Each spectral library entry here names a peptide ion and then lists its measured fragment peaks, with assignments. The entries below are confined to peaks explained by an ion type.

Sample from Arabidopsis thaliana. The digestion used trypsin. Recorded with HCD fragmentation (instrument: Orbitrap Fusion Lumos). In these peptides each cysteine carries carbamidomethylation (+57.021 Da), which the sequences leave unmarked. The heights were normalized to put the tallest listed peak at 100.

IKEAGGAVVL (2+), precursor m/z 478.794
132.102 47 y1
231.171 45 y2
242.186 9 b2
442.270 8 b4
627.356 64 b7
698.422 18 a8
708.411 13 b8-H2O
726.417 100 b8
825.489 14 b9
843.488 8 y9
Match confidence: high, 99%